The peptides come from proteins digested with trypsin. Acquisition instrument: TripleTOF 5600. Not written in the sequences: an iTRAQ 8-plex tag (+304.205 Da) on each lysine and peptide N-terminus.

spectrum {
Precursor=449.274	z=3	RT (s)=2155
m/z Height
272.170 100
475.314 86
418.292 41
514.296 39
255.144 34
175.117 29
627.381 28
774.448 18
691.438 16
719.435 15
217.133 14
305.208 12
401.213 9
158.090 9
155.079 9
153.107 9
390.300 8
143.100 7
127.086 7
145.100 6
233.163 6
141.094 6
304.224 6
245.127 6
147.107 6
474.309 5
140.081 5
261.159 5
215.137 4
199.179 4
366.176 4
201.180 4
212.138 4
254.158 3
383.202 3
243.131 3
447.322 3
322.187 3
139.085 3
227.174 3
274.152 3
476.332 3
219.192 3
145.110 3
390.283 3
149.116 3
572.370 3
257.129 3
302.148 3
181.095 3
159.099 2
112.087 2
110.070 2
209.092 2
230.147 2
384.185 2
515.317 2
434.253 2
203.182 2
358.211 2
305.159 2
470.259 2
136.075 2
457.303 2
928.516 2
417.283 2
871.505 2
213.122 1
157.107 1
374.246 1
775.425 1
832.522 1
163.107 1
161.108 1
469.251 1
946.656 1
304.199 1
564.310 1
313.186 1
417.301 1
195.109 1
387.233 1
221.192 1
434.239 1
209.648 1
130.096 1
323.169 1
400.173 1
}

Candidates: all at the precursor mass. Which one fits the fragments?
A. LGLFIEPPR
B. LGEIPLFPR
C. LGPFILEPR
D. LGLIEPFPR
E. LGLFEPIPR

LGPFILEPR, choice C. b and y ion matches: 6 for A, 6 for B, 13 for C, 7 for D and 6 for E.

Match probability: 99%
Annotation:
* 112.087 = R-17 immonium
* 127.086 = internal GP-28
* 155.079 = internal GP
* 157.107 = y(1)-18
* 158.090 = y(1)-17
* 175.117 = y(1)
* 199.179 = internal IL-28
* 215.137 = internal LE-28
* 217.133 = internal PF-28
* 227.174 = internal IL
* 233.163 = internal FI-28
* 243.131 = internal LE
* 245.127 = internal PF
* 254.158 = y(2)-18
* 255.144 = y(2)-17
* 261.159 = internal FI
* 272.170 = y(2)
* 302.148 = internal GPF
* 358.211 = internal PFI
* 383.202 = y(3)-18
* 384.185 = y(3)-17
* 390.300 = a(1)
* 401.213 = y(3)
* 418.292 = b(1)
* 447.322 = a(2)
* 457.303 = b(2)-18
* 475.314 = b(2)
* 514.296 = y(4)
* 572.370 = b(3)
* 627.381 = y(5)
* 691.438 = a(4)
* 719.435 = b(4)
* 774.448 = y(6)
* 832.522 = b(5)
* 871.505 = y(7)
* 928.516 = y(8)